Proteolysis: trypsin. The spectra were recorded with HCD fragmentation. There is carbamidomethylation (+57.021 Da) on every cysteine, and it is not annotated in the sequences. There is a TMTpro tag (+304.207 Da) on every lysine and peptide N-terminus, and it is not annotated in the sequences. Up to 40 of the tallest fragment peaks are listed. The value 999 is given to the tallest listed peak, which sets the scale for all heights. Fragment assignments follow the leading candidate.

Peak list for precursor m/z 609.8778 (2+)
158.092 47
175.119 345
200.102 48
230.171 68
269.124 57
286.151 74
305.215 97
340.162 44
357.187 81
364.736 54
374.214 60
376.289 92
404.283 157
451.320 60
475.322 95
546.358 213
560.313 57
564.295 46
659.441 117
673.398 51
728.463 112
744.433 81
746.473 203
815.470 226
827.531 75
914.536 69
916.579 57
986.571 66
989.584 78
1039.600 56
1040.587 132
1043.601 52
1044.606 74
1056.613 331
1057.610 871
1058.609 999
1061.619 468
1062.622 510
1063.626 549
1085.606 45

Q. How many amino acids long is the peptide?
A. Residue count: 9.

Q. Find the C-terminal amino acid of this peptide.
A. Arginine (R).

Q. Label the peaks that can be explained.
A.
158.092  y1-17
175.119  y1
286.151  y2-17
305.215  tag ion
357.187  y3-17
374.214  y3
376.289  a1
404.283  b1
475.322  b2
546.358  b3
560.313  y5
659.441  b4
673.398  y6
728.463  b5-18
744.433  y7
746.473  b5
815.470  y8
827.531  b6-18
916.579  b7

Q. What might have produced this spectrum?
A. VAAISVAQR
Chance of being right: 99%

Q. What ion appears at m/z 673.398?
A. m/z: 673.398 | Ion: y6 | Description: the last 6 residues (ISVAQR), charge 1+

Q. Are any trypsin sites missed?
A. None.

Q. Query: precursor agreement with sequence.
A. Since the calculated m/z is 609.8781, the error works out to -0.5 ppm.

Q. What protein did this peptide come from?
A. Probable ATP-dependent RNA helicase DHX40 (DHX40, Q8IX18), residues 109 to 117.